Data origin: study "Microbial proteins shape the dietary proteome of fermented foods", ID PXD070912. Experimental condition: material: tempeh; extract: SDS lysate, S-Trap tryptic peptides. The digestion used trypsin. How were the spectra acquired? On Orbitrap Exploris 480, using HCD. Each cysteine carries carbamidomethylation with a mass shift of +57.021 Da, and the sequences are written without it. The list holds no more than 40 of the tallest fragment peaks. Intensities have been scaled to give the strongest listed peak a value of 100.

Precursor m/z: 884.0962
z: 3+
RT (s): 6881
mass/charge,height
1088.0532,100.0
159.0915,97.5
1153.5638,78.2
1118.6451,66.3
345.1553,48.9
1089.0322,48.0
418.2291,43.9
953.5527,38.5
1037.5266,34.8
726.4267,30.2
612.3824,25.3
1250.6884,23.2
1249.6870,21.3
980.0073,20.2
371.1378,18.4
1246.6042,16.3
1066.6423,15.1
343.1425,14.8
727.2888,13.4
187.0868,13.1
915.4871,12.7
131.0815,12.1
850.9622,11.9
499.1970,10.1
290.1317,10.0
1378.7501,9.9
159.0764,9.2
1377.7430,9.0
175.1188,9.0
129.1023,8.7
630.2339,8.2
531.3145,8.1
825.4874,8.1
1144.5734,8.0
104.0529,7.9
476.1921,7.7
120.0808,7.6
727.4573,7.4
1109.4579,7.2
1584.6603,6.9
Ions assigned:
175.1188: y1 +R
612.3824: y5
726.4267: y6 +N
825.4874: y7 +V
953.5527: y9 +AG
1066.6423: y10 +L
850.9622: y15 2+
915.4871: y16 2+ +E
980.0073: y17 2+ +E
1037.5266: y18 2+ +D
1088.0532: y19 2+ +T
1153.5638: y20 2+ +M
1246.6042: y21 2+ +W
159.0764: b2 +SA
345.1553: b3 +W
476.1921: b4 +M
1584.6603: b13
1144.5734: y20-H2O 2+
131.0815: a2
104.0529: Imm-M
120.0808: Imm-F
159.0915: Imm-W
What it could be:
1. SAWMTDEEFAREMLAGVNPNLIR (almost certain, 99%)
Mods: none; Formula: C115H180N32O36S2; Monoisotopic mass: 2649.2679 Da; Precursor error: -0.4 ppm; Intensity explained: 64%; Cleavages seen: 13 of 22; Observed mass: 2649.267 Da